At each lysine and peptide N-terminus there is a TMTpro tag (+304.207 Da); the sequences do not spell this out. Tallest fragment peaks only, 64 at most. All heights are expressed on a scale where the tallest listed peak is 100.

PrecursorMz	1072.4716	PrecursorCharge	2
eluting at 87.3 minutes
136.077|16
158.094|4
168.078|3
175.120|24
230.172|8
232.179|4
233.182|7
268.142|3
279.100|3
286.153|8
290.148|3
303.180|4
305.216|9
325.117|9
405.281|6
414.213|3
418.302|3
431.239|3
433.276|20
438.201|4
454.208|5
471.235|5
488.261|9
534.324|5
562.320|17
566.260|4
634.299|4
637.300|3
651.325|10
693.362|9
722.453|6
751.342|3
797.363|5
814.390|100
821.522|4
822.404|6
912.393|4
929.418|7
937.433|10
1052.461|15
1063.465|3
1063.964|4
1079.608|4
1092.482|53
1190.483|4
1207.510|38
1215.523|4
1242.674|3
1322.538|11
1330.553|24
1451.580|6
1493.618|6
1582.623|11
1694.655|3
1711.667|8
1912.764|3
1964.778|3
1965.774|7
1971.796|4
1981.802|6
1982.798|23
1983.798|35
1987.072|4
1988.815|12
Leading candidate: QEMEDDYDYYGQQR
Reliability: near certain
Competing matches: none
Modified residues: only the fixed ones
Precursor mass error: +7.5 ppm
Matched intensity: 74%
Bonds covered: 13 of 13
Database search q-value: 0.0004
Organism: Mus musculus
Assigned peaks:
| m/z | ion |
|---|---|
| 136.077 | immonium Y |
| 158.094 | y1-NH3 |
| 175.120 | y1 |
| 279.100 | internal DY |
| 286.153 | y2-NH3 |
| 303.180 | y2 |
| 305.216 | intact tag |
| 405.281 | a1 |
| 414.213 | y3-NH3 |
| 431.239 | y3 |
| 433.276 | b1 |
| 471.235 | y4-NH3 |
| 488.261 | y4 |
| 534.324 | a2 |
| 562.320 | b2 |
| 634.299 | y5-NH3 |
| 651.325 | y5 |
| 693.362 | b3 |
| 797.363 | y6-NH3 |
| 814.390 | y6 |
| 822.404 | b4 |
| 912.393 | y7-NH3 |
| 929.418 | y7 |
| 937.433 | b5 |
| 1052.461 | b6 |
| 1063.465 | parent-H2O++ |
| 1063.964 | parent-NH3++ |
| 1092.482 | y8 |
| 1190.483 | y9-NH3 |
| 1207.510 | y9 |
| 1215.523 | b7 |
| 1322.538 | y10 |
| 1330.553 | b8 |
| 1451.580 | y11 |
| 1493.618 | b9 |
| 1582.623 | y12 |
| 1694.655 | y13-NH3 |
| 1711.667 | y13 |

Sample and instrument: The sample material stems from Mus musculus. The study examines how protein solubility changes in the mouse hippocampus during aging, profiling soluble and insoluble protein fractions. Samples from different ages and fractions were labelled with 18-plex TMT, pooled, and fractionated by basic pH reverse phase chromatography, so each run holds all conditions. Sample details: run type: fraction series; material: hippocampus; fraction: 7. Cleaved with trypsin. Fragmentation: HCD; instrument: Orbitrap Exploris 480.